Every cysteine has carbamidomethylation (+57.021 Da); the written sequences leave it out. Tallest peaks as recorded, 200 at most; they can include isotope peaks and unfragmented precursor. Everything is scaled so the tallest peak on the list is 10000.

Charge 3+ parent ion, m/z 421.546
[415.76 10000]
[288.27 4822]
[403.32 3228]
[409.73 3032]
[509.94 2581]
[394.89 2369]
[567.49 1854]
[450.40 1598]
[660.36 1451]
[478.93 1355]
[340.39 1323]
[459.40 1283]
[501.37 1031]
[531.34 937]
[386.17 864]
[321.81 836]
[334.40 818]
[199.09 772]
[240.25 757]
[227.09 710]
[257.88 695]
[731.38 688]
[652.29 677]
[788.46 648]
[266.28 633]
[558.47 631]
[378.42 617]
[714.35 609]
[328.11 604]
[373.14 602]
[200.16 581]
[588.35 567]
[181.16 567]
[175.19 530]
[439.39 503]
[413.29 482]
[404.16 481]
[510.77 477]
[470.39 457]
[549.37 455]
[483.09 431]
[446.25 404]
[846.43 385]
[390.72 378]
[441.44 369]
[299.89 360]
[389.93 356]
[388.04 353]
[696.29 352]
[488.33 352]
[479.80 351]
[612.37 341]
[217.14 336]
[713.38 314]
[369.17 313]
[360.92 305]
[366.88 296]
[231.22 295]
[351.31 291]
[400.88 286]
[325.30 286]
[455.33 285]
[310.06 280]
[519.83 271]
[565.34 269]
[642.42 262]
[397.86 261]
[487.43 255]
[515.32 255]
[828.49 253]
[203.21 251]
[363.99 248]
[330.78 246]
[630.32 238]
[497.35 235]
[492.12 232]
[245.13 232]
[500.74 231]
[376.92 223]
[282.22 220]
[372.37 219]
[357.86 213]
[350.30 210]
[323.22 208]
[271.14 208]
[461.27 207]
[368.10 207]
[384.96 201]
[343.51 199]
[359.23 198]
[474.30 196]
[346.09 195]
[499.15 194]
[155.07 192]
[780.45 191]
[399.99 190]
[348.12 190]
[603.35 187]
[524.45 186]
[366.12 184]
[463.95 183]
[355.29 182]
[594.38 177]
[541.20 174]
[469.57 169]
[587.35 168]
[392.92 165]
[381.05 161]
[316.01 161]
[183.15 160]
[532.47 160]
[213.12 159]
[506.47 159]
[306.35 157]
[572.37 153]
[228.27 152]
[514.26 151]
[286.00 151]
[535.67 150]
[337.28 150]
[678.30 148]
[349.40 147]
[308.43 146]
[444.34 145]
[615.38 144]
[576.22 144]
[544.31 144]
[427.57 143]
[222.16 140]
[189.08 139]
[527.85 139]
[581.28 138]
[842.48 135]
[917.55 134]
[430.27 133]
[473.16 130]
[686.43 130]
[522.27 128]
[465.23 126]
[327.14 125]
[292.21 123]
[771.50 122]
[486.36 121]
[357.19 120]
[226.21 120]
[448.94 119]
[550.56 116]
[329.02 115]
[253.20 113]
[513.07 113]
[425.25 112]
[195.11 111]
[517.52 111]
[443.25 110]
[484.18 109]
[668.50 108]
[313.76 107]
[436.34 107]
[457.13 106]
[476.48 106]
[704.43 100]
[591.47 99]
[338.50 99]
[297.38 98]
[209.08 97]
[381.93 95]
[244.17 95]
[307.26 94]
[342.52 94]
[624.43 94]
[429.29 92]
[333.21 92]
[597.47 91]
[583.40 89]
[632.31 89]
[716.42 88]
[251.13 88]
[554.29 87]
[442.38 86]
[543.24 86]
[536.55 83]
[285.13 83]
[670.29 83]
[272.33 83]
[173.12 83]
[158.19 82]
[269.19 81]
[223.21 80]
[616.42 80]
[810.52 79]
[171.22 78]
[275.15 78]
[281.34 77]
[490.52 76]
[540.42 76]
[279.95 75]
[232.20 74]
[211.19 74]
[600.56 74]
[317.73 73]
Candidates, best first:
1) EDTEKEKDLR, probability 99%
Share of listed intensity explained: 46%
Source protein: Troponin I, fast skeletal muscle (TNNI2, A0ABM5F8N1)
Position in protein: 169-178
Precursor neutral mass: 1261.616 Da
Residues whose order the peaks leave open: none
Matched peaks:
| m/z | ion |
|---|---|
| 415.76 | parent-H2O³⁺ |
| 288.27 | y2 |
| 403.32 | y3 |
| 509.94 | y8²⁺ |
| 394.89 | y6²⁺ |
| 567.49 | y9²⁺ |
| 450.40 | y7-H2O²⁺ |
| 660.36 | y5 |
| 340.39 | y8³⁺ |
| 459.40 | y7²⁺ |
| 531.34 | y4 |
| 386.17 | y3-NH3 |
| 321.81 | y5-H2O²⁺ |
| 227.09 | b2-H2O |
| 788.46 | y6 |
| 328.11 | b3-H2O |
| 175.19 | y1 |
| 404.16 | y3 isotope |
| 217.14 | a2 |
| 245.13 | b2 |
| 532.47 | y4 isotope |

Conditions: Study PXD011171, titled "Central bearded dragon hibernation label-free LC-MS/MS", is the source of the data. In terms of species, the sample is from Pogona vitticeps. The enzyme used for digestion was trypsin. Note that the instrument was Orbitrap Fusion Lumos. Fragment tolerance: 0.5 m/z.